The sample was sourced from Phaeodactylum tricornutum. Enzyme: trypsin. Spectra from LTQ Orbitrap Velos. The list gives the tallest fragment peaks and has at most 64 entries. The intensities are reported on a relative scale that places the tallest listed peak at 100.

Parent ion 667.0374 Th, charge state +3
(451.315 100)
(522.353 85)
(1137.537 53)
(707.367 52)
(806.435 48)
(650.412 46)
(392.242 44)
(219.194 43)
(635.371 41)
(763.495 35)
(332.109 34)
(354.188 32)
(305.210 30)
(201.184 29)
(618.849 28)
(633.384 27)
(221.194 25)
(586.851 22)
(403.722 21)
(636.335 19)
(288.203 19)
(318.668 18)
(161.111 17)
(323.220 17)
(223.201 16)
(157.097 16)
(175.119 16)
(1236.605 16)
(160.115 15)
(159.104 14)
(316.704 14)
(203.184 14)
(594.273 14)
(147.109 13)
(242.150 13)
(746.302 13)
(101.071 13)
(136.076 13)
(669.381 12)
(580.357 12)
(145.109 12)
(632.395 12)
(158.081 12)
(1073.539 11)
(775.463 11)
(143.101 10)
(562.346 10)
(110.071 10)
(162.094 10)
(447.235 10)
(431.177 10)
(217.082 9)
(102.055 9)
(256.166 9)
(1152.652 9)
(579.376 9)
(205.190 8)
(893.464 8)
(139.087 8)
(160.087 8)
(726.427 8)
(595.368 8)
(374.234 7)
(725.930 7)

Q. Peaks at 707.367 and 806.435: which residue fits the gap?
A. They sit 99.068 apart, and that matches valine (V) (residue mass 99.068).

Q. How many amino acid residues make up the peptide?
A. The peptide is 13 residues long.

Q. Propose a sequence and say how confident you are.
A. (+304.21)-SPM(+15.99)AVSEDVLQAK(+304.21), probability 0.99

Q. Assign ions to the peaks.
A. imm Q at 101.07, imm E at 102.06, int. SE at 217.08, int. LQ at 242.15, tag ion at 305.21, int. SED at 332.11, b1 at 392.24, int. VSED at 431.18, y1 at 451.32, y2 at 522.35, y3-NH3 at 633.38, b3 at 636.34, y3 at 650.41, b4 at 707.37, y4 at 763.50, b5 at 806.44, b6 at 893.46, b8-CH4SO at 1073.54, b8 at 1137.54, b9 at 1236.61

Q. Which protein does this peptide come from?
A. Nucleoprotein TPR/MLP1 domain-containing protein (PHATRDRAFT_35556, B7FZR5), residues 1522 to 1534.

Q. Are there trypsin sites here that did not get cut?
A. No, none.

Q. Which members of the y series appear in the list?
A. y1, y2, y3 and y4.

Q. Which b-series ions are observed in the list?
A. b1, b3, b4, b5, b6, b8 and b9.